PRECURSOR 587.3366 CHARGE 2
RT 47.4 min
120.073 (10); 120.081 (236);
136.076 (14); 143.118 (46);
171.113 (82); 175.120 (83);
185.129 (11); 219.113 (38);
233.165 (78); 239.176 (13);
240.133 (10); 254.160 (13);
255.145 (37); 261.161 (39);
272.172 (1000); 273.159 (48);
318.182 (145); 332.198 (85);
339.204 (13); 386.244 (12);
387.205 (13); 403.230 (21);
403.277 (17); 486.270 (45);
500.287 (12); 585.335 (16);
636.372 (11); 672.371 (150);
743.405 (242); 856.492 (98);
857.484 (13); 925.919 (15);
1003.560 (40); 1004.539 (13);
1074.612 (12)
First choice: VAFLASVVDPR [very high]
PTMs: none
Theoretical neutral mass: 1172.6554 Da
Intensity explained: 91%
Bonds covered: 9 of 10
Measured neutral mass: 1172.659 Da
Interpreted peaks:
120.073 (10) [unknown]; 120.081 (236) [immonium F];
136.076 (14) [unknown]; 143.118 (46) [a2];
171.113 (82) [b2]; 175.120 (83) [y1];
185.129 (11) [internal-LA]; 219.113 (38) [internal-AF];
233.165 (78) [internal-FL-CO]; 239.176 (13) [unknown];
240.133 (10) [unknown]; 254.160 (13) [y2-H2O];
255.145 (37) [y2-NH3]; 261.161 (39) [internal-FL];
272.172 (1000) [y2]; 273.159 (48) [unknown];
318.182 (145) [b3]; 332.198 (85) [internal-AFL];
339.204 (13) [unknown]; 386.244 (12) [unknown];
387.205 (13) [y3]; 403.230 (21) [unknown];
403.277 (17) [unknown]; 486.270 (45) [y4];
500.287 (12) [unknown]; 585.335 (16) [y5];
636.372 (11) [unknown]; 672.371 (150) [y6];
743.405 (242) [y7]; 856.492 (98) [y8];
857.484 (13) [unknown]; 925.919 (15) [unknown];
1003.560 (40) [y9]; 1004.539 (13) [unknown];
1074.612 (12) [unknown]

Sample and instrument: Source organism: Homo sapiens. Dissociation method: HCD.